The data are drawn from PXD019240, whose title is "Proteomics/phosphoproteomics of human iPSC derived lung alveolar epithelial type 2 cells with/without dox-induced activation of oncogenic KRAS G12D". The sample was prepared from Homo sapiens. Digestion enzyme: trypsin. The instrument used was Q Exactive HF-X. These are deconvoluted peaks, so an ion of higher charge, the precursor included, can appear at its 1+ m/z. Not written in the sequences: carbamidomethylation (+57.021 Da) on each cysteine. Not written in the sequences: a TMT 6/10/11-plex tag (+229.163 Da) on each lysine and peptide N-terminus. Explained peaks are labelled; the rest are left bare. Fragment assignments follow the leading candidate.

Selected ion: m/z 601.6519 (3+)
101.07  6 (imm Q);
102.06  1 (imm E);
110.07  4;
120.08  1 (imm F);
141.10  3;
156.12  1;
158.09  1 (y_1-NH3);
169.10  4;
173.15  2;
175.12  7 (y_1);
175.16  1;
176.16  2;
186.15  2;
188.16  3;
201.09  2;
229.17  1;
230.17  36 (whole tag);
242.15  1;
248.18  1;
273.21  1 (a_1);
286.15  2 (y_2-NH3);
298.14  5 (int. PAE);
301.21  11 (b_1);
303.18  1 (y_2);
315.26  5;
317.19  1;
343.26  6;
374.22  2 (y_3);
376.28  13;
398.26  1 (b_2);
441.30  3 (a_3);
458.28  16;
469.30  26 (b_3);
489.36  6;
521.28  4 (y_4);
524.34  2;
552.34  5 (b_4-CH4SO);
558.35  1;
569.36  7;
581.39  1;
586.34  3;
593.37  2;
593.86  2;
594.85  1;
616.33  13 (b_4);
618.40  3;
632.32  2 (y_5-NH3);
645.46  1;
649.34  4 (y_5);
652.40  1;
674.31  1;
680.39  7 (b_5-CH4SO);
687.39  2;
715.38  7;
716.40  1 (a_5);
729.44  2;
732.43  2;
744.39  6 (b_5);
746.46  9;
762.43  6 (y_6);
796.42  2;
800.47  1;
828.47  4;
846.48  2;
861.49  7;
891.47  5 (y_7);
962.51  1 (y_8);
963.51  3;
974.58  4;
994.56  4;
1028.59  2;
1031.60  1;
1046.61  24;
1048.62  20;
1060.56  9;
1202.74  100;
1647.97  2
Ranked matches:
1) APAM(ox)QPAEIQFAQR: firm, 99%
PTMs: oxidation on M4; Chemical formula: C76[13C]4H128N21[15N]O23S; Calculated mass: 1801.9348 Da; Mass error: -0.5 ppm; Backbone bonds with an ion: 13 of 13; Species: Homo sapiens; Neutral mass: 1801.934 Da; Stretches of unproven order: none